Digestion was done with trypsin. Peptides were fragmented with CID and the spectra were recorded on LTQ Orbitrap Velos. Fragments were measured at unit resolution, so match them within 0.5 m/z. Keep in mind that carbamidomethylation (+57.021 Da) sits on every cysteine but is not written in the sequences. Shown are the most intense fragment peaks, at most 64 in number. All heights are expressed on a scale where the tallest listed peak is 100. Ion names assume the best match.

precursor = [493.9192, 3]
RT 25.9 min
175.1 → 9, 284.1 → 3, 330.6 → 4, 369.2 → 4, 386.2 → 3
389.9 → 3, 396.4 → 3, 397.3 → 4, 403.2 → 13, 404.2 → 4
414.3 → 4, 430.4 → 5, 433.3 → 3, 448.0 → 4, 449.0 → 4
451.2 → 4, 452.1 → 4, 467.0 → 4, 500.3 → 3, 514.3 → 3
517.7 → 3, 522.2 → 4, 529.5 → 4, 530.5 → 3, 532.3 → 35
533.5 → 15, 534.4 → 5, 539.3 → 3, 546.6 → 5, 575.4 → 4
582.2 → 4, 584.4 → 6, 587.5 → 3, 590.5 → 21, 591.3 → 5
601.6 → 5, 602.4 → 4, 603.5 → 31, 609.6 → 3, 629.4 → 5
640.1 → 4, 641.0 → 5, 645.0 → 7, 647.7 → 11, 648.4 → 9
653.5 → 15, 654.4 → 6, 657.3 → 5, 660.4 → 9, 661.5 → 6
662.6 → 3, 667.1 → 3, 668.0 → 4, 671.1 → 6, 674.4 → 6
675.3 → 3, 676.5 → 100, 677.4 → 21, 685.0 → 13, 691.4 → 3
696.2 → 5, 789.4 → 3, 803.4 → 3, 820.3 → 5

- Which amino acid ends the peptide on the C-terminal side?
  Arginine, i.e. R.

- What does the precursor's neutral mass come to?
  The expression (m/z − 1.00728) × 3 evaluates to 1478.736 Da.

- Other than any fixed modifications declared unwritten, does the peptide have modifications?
  None to report.

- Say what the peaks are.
  * 175.1 = y1
* 284.1 = b3-NH3
* 403.2 = y3
* 404.2 = y3 13C
* 414.3 = b4
* 532.3 = y4
* 539.3 = b9++
* 590.5 = y9++
* 647.7 = y10++
* 653.5 = b11++
* 660.4 = y5
* 676.5 = y11++
* 789.4 = y6
* 820.3 = b7

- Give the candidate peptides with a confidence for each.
  KGDIYNEKELDR (confidence 99%)